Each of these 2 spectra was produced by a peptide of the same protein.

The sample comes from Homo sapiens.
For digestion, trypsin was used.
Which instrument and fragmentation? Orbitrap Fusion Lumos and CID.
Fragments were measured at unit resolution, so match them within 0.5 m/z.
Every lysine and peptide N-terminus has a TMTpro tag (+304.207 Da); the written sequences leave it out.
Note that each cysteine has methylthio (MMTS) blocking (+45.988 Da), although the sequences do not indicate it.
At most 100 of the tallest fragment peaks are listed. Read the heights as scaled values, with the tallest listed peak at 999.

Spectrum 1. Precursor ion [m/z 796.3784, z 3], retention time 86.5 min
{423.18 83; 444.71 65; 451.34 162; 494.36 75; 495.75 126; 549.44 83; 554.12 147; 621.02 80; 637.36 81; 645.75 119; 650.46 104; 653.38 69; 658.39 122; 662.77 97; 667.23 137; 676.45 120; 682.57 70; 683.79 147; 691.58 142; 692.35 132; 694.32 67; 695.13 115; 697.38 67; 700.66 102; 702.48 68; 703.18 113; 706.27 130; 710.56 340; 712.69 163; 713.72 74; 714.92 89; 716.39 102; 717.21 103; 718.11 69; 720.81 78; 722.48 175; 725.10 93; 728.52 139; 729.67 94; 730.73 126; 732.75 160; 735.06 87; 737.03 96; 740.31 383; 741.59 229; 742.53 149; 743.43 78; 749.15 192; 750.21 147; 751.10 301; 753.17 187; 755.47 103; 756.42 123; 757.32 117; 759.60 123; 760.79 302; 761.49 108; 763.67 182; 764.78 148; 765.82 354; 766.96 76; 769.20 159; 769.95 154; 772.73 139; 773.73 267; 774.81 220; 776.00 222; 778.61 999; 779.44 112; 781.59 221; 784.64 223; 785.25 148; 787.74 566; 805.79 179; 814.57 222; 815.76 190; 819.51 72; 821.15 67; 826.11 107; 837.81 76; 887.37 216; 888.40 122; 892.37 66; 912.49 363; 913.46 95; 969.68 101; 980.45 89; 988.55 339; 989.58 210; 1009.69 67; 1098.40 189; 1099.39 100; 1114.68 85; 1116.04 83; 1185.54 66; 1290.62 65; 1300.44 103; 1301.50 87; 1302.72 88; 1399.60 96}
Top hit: EEEGYGESDVTFSVNQHR (prob. 90%)
Fragment annotation:
| m/z | ion |
|---|---|
| 554.12 | y4 |
| 653.38 | y5 |
| 740.31 | y6 |
| 887.37 | y7 |
| 988.55 | y8 |
| 749.15 | b4 |
| 912.49 | b5 |
| 1098.40 | b7 |
| 1185.54 | b8 |
| 1300.44 | b9 |
| 1399.60 | b10 |
| 751.10 | b11++ |
| 423.18 | y3-NH3 |
| 888.40 | y7 iso1 |
| 913.46 | b5 iso1 |
| 989.58 | y8 iso1 |
| 1099.39 | b7 iso1 |
| 1301.50 | b9 iso1 |

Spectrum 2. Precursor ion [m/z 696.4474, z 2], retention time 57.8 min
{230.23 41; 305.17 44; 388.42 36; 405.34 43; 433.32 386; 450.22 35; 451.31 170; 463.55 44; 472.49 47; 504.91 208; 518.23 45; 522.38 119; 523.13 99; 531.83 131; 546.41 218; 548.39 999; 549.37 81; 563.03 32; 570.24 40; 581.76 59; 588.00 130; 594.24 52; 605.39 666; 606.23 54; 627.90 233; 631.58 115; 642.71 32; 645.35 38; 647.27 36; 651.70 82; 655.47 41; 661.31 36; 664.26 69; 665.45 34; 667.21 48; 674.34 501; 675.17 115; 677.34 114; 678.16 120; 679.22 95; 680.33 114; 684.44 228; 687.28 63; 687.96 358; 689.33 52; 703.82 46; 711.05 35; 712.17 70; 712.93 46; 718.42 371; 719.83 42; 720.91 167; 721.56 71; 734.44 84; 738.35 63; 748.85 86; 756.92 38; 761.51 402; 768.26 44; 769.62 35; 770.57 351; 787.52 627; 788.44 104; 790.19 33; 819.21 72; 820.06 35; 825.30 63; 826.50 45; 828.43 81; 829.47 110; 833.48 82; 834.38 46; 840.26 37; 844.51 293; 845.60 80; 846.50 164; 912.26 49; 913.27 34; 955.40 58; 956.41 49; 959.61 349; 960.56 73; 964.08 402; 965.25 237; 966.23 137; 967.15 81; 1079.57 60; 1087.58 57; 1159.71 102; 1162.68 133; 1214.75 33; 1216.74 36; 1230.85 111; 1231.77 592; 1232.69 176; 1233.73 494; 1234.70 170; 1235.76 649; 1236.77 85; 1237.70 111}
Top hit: QLQLGPK (prob. 99%)
Fragment annotation:
| m/z | ion |
|---|---|
| 451.31 | y1 |
| 548.39 | y2 |
| 605.39 | y3 |
| 718.42 | y4 |
| 846.50 | y5 |
| 959.61 | y6 |
| 546.41 | b2 |
| 674.34 | b3 |
| 787.52 | b4 |
| 844.51 | b5 |
| 829.47 | y5-NH3 |
| 405.34 | a1 |
| 433.32 | b1 or y1-H2O |
| 549.37 | y2 iso1 |
| 606.23 | y3 iso1 |
| 675.17 | b3 iso1 |
| 788.44 | b4 iso1 |
| 845.60 | b5 iso1 |
| 960.56 | y6 iso1 |

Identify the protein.
Synemin (SYNM, O15061).